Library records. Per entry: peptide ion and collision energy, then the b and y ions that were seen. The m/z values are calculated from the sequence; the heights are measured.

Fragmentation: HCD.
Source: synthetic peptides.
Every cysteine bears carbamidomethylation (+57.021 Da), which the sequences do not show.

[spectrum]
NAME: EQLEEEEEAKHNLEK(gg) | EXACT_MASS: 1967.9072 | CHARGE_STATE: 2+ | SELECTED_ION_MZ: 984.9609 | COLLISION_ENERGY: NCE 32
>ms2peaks
258.1085=999 = b(2)
261.1557=609 = y(1)
371.1925=240 = b(3)
390.1983=210 = y(2)
500.2351=150 = b(4)
503.2824=250 = y(3)
617.3253=170 = y(4)
754.3842=799 = y(5)
799.8683=140 = y(12)^2+
856.4103=280 = y(13)^2+
882.4792=410 = y(6)
953.5163=410 = y(7)
1082.5588=200 = y(8)
1211.6014=330 = y(9)
1340.6440=300 = y(10)
1466.6394=150 = b(12)
1469.6866=420 = y(11)
1598.7292=290 = y(12)

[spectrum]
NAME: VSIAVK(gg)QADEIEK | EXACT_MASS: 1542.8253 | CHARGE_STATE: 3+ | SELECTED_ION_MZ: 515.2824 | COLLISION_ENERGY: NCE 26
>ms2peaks
147.1128=120 = y(1)
187.1077=340 = b(2)
276.1554=80 = y(2)
300.1918=40 = b(3)
371.2289=150 = b(4)
389.2395=40 = y(3)
470.2973=40 = b(5)
518.2820=100 = y(4)
537.7749=390 = y(8)^2+
578.3038=30 = b(10)^2+
587.3091=470 = y(9)^2+
622.8277=869 = y(10)^2+
633.3090=190 = y(5)
679.3698=979 = y(11)^2+
704.3461=420 = y(6)
722.8857=999 = y(12)^2+
832.4047=300 = y(7)
1074.5426=180 = y(8)
1173.6110=60 = y(9)
1244.6481=40 = y(10)

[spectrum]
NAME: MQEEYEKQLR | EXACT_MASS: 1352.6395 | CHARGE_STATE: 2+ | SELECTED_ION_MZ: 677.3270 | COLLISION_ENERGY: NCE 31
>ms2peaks
175.1190=120 = y(1)
260.1064=450 = b(2)
288.2030=90 = y(2)
389.1489=170 = b(3)
416.2616=100 = y(3)
518.1915=90 = b(4)
544.3566=250 = y(4)
547.7775=160 = y(8)^2+
611.8068=170 = y(9)^2+
673.3992=250 = y(5)
836.4625=460 = y(6)
965.5051=400 = y(7)
1094.5476=999 = y(8)
1222.6062=80 = y(9)

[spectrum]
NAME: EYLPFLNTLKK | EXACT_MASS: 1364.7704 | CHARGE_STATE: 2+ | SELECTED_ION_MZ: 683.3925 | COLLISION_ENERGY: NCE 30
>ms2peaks
147.1128=50 = y(1)
293.1132=589 = b(2)
406.1973=60 = b(3)
432.2711=20 = y(7)^2+
480.7975=509 = y(8)^2+
537.3395=120 = y(9)^2+
603.3824=170 = y(5)
716.4665=180 = y(6)
863.5349=120 = y(7)
960.5877=999 = y(8)
1073.6718=70 = y(9)

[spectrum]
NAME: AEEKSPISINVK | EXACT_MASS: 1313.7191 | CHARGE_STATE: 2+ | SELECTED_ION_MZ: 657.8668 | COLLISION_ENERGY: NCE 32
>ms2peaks
147.1128=200 = y(1)
201.0870=470 = b(2)
246.1812=130 = y(2)
330.1296=140 = b(3)
360.2242=260 = y(3)
385.7422=50 = y(7)^2+
421.7163=20 = b(8)^2+
458.2245=140 = b(4)
473.3082=80 = y(4)
493.3057=150 = y(9)^2+
535.2798=40 = b(10)^2+
545.2566=340 = b(5)
557.8270=170 = y(10)^2+
560.3402=260 = y(5)
584.8140=10 = b(11)^2+
622.3483=50 = y(11)^2+
642.3093=10 = b(6)
673.4243=50 = y(6)
755.3934=80 = b(7)
770.4771=999 = y(7)
842.4254=80 = b(8)
857.5091=879 = y(8)
955.5095=80 = b(9)
985.6041=170 = y(9)
1069.5524=110 = b(10)
1114.6466=110 = y(10)
1168.6208=30 = b(11)

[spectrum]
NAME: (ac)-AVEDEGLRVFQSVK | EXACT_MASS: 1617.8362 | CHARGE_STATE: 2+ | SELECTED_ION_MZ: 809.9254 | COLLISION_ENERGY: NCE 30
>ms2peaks
147.1128=759 = y(1)
213.1234=519 = b(2)
246.1812=310 = y(2)
333.2133=470 = y(3)
342.1660=210 = b(3)
456.7247=70 = b(8)^2+
457.1929=110 = b(4)
461.2718=200 = y(4)
517.3113=420 = y(9)^2+
579.7931=70 = b(10)^2+
581.8326=999 = y(10)^2+
586.2355=80 = b(5)
608.3402=160 = y(5)
639.3461=430 = y(11)^2+
643.2570=130 = b(6)
687.3384=150 = b(12)^2+
703.8674=250 = y(12)^2+
707.4086=140 = y(6)
753.4016=400 = y(13)^2+
863.5098=220 = y(7)
912.4421=280 = b(8)
1011.5106=430 = b(9)
1033.6152=180 = y(9)
1158.5790=450 = b(10)
1162.6578=100 = y(10)
1277.6848=240 = y(11)
1286.6376=380 = b(11)
1373.6696=390 = b(12)
1406.7274=230 = y(12)
1472.7380=380 = b(13)

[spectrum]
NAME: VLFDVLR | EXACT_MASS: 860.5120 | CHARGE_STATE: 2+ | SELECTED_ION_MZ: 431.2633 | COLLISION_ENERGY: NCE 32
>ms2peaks
175.1190=130 = y(1)
213.1598=150 = b(2)
288.2030=30 = y(2)
387.2714=300 = y(3)
502.2984=250 = y(4)
649.3668=999 = y(5)
762.4509=230 = y(6)

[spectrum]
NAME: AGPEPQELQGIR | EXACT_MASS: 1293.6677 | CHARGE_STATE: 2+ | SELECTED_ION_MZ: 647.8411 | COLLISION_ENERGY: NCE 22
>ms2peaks
175.1190=60 = y(1)
226.1186=70 = b(3)
288.2030=10 = y(2)
345.2245=100 = y(3)
355.1612=519 = b(4)
452.2140=20 = b(5)
470.7642=330 = y(8)^2+
473.2831=80 = y(4)
580.2725=40 = b(6)
583.8118=879 = y(10)^2+
586.3671=80 = y(5)
612.3226=210 = y(11)^2+
709.3151=40 = b(7)
715.4097=60 = y(6)
822.3992=30 = b(8)
843.4683=30 = y(7)
940.5211=999 = y(8)
950.4578=50 = b(9)
1069.5636=40 = y(9)
1120.5634=40 = b(11)